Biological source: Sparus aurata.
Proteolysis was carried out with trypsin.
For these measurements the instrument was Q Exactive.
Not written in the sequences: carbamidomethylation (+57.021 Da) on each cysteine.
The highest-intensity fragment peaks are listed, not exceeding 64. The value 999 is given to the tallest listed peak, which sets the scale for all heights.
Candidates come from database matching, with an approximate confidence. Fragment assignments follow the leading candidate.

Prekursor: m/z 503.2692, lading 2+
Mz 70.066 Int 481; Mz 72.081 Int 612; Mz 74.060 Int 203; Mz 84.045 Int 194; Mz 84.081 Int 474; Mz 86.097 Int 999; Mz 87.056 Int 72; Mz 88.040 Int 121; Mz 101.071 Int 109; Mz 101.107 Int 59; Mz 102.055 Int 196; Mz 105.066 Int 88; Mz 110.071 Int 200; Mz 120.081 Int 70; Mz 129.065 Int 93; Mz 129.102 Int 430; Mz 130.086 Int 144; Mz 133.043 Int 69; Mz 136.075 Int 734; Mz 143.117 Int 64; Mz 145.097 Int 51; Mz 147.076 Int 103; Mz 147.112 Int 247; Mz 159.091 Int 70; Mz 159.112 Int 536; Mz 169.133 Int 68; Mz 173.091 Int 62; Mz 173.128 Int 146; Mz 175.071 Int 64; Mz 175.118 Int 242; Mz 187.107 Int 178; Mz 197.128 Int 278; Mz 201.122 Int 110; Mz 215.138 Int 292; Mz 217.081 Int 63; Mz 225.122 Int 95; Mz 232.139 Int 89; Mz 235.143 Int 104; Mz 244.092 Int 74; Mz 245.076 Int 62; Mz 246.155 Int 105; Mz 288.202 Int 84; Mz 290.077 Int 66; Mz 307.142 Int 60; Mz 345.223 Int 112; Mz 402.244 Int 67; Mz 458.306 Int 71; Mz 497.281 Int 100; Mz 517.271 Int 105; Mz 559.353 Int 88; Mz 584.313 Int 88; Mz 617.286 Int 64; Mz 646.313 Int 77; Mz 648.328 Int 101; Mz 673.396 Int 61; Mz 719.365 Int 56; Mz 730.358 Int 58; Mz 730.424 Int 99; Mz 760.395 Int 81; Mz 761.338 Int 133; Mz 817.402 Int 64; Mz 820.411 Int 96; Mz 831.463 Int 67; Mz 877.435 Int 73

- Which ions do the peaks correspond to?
  175.12 [y1 +R] | 232.14 [y2 +G] | 345.22 [y3 +L] | 458.31 [y4 +I] | 559.35 [y5 +T] | 673.40 [y6 +N] | 730.42 [y7 +G] | 831.46 [y8 +T] | 175.07 [b2 +SS] | 147.08 [a2] | 74.06 [imm(T)] | 86.10 [imm(L/I)] | 87.06 [imm(N)]

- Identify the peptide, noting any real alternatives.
  SSTGNTILGR, high
Probably co-isolated: ELDEDNIR [z=2] - 288.20 [y2] | 402.24 [y3] | 517.27 [y4] | 646.31 [y5] | 761.34 [y6]